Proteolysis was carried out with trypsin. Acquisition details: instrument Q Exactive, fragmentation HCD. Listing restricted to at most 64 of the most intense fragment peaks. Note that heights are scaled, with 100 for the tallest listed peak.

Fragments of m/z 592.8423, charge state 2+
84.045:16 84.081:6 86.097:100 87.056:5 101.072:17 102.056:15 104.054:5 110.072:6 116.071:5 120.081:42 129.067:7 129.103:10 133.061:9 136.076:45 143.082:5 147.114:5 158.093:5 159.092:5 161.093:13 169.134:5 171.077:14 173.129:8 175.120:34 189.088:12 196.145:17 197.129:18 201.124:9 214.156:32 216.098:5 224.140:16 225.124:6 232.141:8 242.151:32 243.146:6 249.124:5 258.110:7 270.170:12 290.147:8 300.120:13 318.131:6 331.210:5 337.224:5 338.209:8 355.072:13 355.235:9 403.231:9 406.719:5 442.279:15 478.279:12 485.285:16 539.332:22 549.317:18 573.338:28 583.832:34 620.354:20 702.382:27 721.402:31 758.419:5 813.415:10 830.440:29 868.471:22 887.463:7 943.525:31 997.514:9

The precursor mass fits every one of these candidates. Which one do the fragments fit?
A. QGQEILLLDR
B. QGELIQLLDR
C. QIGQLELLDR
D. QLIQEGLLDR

Chosen: D (QLIQEGLLDR).

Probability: 0.99
Fragment ions: y1 at 175.120, y2 at 290.147, y3 at 403.231, y5 at 573.338, y6 at 702.382, y7 at 830.440, y8 at 943.525, b2 at 242.151, b3 at 355.235, y1-NH3 at 158.093, y7-NH3 at 813.415, y7-H2O++ at 406.719, b2-H2O at 224.140, b2-NH3 at 225.124, b3-H2O at 337.224, b3-NH3 at 338.209, a1 at 101.072, a2 at 214.156, precursor-H2O++ at 583.832, internal QE at 258.110, imm(E-H2O) at 84.045, imm(L/I) at 86.097, imm(E) at 102.056